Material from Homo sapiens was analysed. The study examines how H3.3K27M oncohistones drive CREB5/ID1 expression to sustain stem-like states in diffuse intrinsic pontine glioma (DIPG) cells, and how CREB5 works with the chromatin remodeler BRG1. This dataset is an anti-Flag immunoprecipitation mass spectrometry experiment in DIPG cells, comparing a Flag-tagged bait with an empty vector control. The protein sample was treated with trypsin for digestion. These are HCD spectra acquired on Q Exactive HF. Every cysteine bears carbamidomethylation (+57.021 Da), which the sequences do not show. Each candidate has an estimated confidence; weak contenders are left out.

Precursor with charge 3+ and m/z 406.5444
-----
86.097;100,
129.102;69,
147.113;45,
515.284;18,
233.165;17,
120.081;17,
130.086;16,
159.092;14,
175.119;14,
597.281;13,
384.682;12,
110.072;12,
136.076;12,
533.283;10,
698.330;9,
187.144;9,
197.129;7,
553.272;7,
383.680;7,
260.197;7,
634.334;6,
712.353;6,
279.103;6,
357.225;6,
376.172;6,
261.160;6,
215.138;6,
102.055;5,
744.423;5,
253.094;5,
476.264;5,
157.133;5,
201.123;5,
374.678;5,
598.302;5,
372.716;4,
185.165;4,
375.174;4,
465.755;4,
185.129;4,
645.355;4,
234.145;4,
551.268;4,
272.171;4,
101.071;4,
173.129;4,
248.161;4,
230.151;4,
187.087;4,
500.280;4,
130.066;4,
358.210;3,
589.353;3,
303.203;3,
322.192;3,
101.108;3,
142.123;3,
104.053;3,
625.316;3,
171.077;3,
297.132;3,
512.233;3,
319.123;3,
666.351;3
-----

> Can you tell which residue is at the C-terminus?
K, that is, lysine.

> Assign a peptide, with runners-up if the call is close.
ESAWTKPDGVK
Conf.: firm, 99%
Alternative assignments: nothing close

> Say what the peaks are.
147.11  y1
303.20  y3
515.28  y5
322.19  y6^2
744.42  y7
372.72  y7^2
465.76  y8^2
129.10  y1-H2O
130.09  y1-NH3
102.06  a1
101.11  imm K
159.09  imm W

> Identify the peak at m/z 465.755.
m/z 465.755: y8^2, the last 8 residues (WTKPDGVK), charge 2+.

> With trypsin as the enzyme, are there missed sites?
Missed cleavages: none.